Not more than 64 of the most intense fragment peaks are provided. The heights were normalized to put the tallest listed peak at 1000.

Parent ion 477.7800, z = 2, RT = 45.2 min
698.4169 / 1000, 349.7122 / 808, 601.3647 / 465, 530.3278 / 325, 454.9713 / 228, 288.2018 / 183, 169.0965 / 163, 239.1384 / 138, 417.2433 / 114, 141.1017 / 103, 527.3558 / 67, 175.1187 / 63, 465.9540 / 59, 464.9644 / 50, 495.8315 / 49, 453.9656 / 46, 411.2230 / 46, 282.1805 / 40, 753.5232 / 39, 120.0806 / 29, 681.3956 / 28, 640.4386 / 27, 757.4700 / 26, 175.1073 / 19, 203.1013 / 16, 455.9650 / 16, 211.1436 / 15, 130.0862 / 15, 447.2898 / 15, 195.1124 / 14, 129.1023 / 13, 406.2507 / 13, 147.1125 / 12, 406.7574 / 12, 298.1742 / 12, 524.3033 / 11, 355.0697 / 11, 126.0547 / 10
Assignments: 175.12 y1 +R, 288.20 y2 +L, 417.24 y3 +E, 530.33 y4 +I, 601.36 y5 +A, 698.42 y6 +P, 349.71 y6++, 406.25 y7++ +L, 681.40 y6-NH3, 239.14 b2-H2O, 141.10 internal-PA-CO, 169.10 internal-PA, 211.14 internal-LP, 282.18 internal-LPA, 411.22 internal-PAIE, 524.30 internal-PAIEL
Best match: (ac)-TLPAIELR (probable, 90%)
PTMs: acetylation on the N-terminus
Elemental formula: C43H75N11O13
Explained intensity: 82%
Backbone bonds with an ion: 7 of 7
From protein: Transcription factor RelB (RELB, Q01201)
Neutral mass: 953.545 Da
Residues the ladder does not order: none

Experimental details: The origin of the sample is Homo sapiens. The digesting enzyme was trypsin. Fragmentation type: HCD.